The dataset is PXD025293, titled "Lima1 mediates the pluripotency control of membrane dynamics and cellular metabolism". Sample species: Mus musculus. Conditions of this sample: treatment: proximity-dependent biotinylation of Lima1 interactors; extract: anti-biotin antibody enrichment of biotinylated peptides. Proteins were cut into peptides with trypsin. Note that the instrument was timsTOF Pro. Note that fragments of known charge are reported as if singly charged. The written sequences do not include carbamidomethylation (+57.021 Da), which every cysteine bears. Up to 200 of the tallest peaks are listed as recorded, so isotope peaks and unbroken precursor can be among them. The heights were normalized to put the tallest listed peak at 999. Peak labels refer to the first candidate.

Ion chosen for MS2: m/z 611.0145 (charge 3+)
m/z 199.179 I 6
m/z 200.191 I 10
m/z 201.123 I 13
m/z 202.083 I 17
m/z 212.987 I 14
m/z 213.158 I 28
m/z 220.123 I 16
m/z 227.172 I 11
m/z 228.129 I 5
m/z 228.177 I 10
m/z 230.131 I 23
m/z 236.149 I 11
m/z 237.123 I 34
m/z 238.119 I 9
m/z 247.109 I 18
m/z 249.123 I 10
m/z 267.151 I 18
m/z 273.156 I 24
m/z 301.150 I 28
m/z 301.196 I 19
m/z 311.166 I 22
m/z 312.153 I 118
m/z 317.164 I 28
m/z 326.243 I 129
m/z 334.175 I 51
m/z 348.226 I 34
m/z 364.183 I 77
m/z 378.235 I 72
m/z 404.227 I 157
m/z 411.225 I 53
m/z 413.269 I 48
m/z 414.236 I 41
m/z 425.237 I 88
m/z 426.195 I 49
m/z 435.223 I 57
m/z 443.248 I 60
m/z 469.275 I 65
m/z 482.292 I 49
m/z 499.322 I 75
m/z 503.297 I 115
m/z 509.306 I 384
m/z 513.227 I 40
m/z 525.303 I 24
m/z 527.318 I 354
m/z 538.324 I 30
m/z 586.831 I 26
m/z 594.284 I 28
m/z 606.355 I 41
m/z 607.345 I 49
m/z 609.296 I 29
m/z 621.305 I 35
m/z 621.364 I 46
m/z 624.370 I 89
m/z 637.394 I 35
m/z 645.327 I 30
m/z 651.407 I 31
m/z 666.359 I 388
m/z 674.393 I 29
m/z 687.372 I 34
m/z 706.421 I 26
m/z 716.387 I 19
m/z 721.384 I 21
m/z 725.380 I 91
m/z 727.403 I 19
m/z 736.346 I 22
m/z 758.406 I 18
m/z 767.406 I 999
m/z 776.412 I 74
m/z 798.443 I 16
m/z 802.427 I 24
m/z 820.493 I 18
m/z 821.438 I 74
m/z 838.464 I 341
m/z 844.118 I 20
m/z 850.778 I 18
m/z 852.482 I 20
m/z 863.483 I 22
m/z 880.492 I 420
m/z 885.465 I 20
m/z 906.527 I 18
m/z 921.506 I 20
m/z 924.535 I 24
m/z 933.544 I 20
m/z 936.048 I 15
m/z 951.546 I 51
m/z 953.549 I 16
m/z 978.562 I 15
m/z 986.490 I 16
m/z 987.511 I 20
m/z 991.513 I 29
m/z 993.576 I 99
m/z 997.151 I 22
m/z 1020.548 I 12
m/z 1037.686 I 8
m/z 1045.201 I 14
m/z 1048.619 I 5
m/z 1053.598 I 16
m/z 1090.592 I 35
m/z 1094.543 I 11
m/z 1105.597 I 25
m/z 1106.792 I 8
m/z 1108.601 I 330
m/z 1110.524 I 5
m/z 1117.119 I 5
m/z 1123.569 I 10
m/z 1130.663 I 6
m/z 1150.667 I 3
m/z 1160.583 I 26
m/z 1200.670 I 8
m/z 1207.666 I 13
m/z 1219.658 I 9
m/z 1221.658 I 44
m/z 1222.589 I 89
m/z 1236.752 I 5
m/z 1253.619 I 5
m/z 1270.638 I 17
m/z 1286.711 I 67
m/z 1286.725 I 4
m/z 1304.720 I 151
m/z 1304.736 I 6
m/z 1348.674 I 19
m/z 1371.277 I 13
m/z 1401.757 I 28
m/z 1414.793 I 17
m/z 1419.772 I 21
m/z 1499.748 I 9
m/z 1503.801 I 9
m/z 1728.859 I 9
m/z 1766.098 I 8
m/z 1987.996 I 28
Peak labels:
y3 +AWK	404.227
y4 +V	503.297
y5 +Y	666.359
y6 +T	767.406
y7 +L	880.492
y8 +I	993.576
y9 +D	1108.601
y10 +V	1207.666
y11 +P	1304.720
b2 +LI	227.172
b3 +V	326.243
b5 +SN	527.318
b6 +P	624.370
b8 +VD	838.464
b9 +I	951.546
y9-H2O	1090.592
y11-H2O	1286.711
b5-H2O	509.306
b6-H2O	606.355
b6-NH3	607.345
b8-NH3	821.438
b9-H2O	933.544
a2	199.179
a5	499.322
internal-SN	202.083
internal-IV	213.158
internal-VSN	301.150
internal-PVD	312.153
internal-YVA	334.175
internal-TYV	364.183
internal-IVSN	414.236
internal-PVDI	425.237
internal-NPVD	426.195
internal-TYVA	435.223
internal-DILT	443.248
internal-PVDIL	538.324
Peptide call: LIVSNPVDILTYVAWK - 99%
Mods: none
Elemental formula: C88H139N19O23
Bonds covered: 11 of 15
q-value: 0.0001
Source protein: L-lactate dehydrogenase A chain (Ldha, P06151)
Peptide ends: one end was not made by the enzyme
Order not fixed by the main ion series: S4-N5, A14-K16